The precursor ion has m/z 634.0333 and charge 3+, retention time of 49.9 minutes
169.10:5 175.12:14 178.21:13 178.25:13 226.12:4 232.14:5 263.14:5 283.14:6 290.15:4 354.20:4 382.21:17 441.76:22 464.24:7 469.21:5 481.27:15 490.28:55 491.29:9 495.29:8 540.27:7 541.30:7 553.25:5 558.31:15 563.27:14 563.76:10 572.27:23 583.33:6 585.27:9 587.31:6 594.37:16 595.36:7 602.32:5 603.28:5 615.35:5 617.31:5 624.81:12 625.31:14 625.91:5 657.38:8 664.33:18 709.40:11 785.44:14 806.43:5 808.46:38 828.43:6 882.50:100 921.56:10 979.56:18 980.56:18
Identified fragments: int(PA) at 169.10; y1 at 175.12; int(PAN) at 283.14; b4 at 382.21; y8^2 at 441.76; b5 at 481.27; y9^2 at 490.28; y4-NH3 at 541.30; y4 at 558.31; b6 at 594.37; y5 at 657.38; y7 at 785.44; b8 at 808.46; y8 at 882.50; b9 at 921.56; y9 at 979.56; y9 M+1 at 980.56
Top candidate: VPANVIVDLPPGAVFVHR [0.98]
Precursor error: +2.6 ppm; Cleavages seen: 10 of 17; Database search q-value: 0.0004; Observed mass: 1899.078 Da

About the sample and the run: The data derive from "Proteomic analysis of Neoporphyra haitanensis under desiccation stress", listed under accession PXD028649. The origin of the sample is Pyropia haitanensis. Sample details: material: thalli; treatment: desiccation to 5% relative water content. enzyme=trypsin. For these measurements the instrument was Orbitrap Fusion Lumos and fragmentation was done by HCD.